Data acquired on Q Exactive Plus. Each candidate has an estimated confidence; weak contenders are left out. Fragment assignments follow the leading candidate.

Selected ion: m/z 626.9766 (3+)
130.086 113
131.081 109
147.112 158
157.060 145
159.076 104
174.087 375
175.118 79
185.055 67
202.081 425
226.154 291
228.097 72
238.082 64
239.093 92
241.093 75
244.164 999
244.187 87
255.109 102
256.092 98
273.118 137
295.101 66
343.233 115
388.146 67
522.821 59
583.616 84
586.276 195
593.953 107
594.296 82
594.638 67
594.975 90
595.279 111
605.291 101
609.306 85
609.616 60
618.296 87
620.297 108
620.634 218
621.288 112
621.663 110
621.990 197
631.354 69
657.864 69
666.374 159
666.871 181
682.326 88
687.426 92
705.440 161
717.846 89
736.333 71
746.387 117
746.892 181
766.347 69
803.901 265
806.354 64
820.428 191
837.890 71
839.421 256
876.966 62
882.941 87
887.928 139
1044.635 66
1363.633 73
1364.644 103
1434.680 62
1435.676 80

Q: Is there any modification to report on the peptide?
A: Yes; carbamidomethylation on C5.

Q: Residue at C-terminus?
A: Lysine (K).

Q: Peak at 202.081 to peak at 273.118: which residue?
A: With a residue mass of 71.037, alanine (A) matches the gap of 71.037.

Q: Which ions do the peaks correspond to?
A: {"y1+ +K": 147.112, "y2+ +P": 244.164, "y3+ +V": 343.233, "y6+ +PHK": 705.440, "y9+ +NPK": 1044.635, "y9++": 522.821, "y12++ +ATD": 666.374, "y13++ +C(+57.02)": 746.387, "y14++ +D": 803.901, "y15++ +A": 839.421, "y16++ +S": 882.941, "b2+ +NS": 202.081, "b3+ +A": 273.118, "b4+ +D": 388.146, "y1-NH3+": 130.086, "y2-H2O+": 226.154, "y12-NH3++": 657.864, "b2-NH3+": 185.055, "b3-H2O+": 255.109, "b3-NH3+": 256.092, "a2+": 174.087, "internal SA-CO": 131.081, "internal SA": 159.076, "internal PKPHKV": 687.426, "y12++ isotope": 666.871, "y13++ isotope": 746.892}

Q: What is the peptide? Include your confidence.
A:
1) NSADC(+57.02)ATDNPKPHKVPK [99%]

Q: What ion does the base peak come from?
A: Assignment for m/z 244.164: y2+, i.e. the last 2 residues (PK), charge 1+.

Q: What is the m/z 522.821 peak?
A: Assignment for m/z 522.821: y9++, i.e. the last 9 residues (NPKPHKVPK), charge 2+.